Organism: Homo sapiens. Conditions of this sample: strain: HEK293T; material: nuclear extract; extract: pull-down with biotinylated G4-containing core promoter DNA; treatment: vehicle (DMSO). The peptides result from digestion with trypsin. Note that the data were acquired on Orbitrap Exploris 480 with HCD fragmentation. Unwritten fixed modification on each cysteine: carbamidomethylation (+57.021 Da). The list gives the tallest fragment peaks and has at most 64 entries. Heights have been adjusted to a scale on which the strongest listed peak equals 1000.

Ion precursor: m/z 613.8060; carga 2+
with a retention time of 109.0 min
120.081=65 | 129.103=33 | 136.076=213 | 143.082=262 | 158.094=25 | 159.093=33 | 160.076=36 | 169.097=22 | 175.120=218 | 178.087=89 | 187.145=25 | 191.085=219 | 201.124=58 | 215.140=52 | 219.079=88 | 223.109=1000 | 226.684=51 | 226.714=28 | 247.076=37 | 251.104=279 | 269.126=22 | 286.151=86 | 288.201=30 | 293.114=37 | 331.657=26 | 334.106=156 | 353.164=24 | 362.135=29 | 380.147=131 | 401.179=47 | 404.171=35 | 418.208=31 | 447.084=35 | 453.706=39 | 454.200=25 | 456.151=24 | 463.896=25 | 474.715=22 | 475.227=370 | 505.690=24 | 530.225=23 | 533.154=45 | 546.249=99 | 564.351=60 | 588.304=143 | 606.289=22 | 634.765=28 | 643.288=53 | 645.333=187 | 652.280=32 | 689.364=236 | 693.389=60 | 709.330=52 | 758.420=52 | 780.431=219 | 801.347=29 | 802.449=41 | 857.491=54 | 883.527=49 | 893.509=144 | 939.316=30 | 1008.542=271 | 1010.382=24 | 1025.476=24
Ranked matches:
1) SMDLSEYIIR | 0.99
Error: -3.1 ppm; Intensity explained: 31%; Source protein: RNA cytidine acetyltransferase (NAT10, Q9H0A0); Organism: Homo sapiens; Precursor neutral mass: 1225.597 Da; Order not fixed by the main ion series: S1-M2, Y7-I8
Identified fragments: 136.08 imm Y, 158.09 y1-NH3, 175.12 y1, 191.09 a2, 219.08 b2, 288.20 y2, 334.11 b3, 362.14 internal SEY-H2O, 380.15 internal SEY, 564.35 y4, 693.39 y5, 780.43 y6, 893.51 y7, 1008.54 y8